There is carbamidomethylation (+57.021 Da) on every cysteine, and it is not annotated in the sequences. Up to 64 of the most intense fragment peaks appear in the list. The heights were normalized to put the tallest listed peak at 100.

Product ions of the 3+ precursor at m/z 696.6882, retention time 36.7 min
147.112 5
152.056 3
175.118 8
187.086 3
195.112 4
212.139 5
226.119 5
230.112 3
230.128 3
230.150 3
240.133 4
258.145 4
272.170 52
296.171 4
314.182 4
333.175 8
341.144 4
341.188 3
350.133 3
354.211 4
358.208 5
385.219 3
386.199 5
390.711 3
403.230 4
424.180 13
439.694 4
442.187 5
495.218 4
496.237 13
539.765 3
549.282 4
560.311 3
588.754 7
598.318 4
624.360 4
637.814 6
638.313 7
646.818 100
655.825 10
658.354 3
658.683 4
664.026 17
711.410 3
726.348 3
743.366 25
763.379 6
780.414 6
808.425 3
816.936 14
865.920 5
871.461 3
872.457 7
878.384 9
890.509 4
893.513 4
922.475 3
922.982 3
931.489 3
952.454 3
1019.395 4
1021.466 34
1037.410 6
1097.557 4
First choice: KTQPQKIS[+79.9663]PEKPQDQQK [very strong]
Mods: phosphorylation on S8; Calculated monoisotopic mass: 2087.0412 Da; Error: +0.7 ppm; Share of listed intensity explained: 26%; Protein match: Protein piccolo (Pclo, Q9JKS6); Position in protein: 1383-1399; Protein's organism: Rattus norvegicus; Precursor neutral mass: 2087.043 Da; Stretches of unproven order: K1-T2, P4-K6, I7-S8, P9-E10, P12-D14
Peak annotations:
ion	m/z
y6	743.366
p-H3PO4³⁺	664.026
y14-H3PO4²⁺	816.936
y14²⁺	865.920
y3-NH3	386.199
y1	147.112
b2-H2O	212.139
b3	358.208
PQK internal	354.211
b8-H3PO4	893.513
PQD internal	341.144
y3	403.230
y9	1097.557
b11-H3PO4²⁺	624.360
y2-NH3	258.145
y9²⁺	549.282
b10-H3PO4²⁺	560.311
y3-H2O	385.219
y16-H3PO4²⁺	931.489
y7	871.461
b6	711.410
b2	230.150

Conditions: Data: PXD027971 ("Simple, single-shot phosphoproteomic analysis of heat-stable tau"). The study covers Macaca mulatta and Rattus norvegicus. Proteins were digested with trypsin. Instrument for these spectra: Q Exactive.